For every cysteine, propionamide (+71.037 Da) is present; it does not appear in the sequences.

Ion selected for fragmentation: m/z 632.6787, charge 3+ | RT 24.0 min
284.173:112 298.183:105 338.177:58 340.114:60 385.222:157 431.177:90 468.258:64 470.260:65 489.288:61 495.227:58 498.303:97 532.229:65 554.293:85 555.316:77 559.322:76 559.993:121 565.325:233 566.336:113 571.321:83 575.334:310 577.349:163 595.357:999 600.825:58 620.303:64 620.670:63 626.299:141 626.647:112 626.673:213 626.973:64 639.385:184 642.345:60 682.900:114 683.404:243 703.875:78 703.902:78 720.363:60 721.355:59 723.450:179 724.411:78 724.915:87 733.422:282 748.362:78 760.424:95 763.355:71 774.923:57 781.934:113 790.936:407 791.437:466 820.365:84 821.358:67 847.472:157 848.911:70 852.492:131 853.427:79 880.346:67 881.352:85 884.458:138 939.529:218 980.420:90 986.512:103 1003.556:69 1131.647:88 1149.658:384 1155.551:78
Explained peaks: 284.173 [y2] | 298.183 [y5++] | 385.222 [y3] | 431.177 [b4] | 470.260 [y8++] | 498.303 [y4] | 532.229 [b5] | 555.316 [int PLSEK] | 566.336 [y10-H2O++] | 575.334 [y10++] | 577.349 [y5-H2O] | 595.357 [y5] | 626.673 [p-H2O+++] | 639.385 [y11++] | 682.900 [y12++] | 723.450 [y6] | 724.411 [y13-H2O++] | 724.915 [y13-NH3++] | 733.422 [y13++] | 781.934 [y14-H2O++] | 790.936 [y14++] | 791.437 [y14++ isotope] | 847.472 [y15++] | 852.492 [y7] | 939.529 [y8] | 1131.647 [y10-H2O] | 1149.658 [y10] | 1155.551 [b11-H2O]
Possible identities:
1) SDLDTSKPLSEKPITHK	secure, 99%
Mods: none | Precursor error: +7.5 ppm | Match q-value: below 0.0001 | From protein: Solute carrier family 12 member 2 (SLC12A2, P55011) | Observed mass: 1895.014 Da

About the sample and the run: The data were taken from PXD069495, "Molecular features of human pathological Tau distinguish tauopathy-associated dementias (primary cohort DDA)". The sample comes from Homo sapiens. Sample details: material: cerebral cortex; clinical group: Alzheimer disease; extract: sarkosyl-insoluble fraction. Enzymatic digestion was performed using trypsin. The spectra were recorded on timsTOF Pro.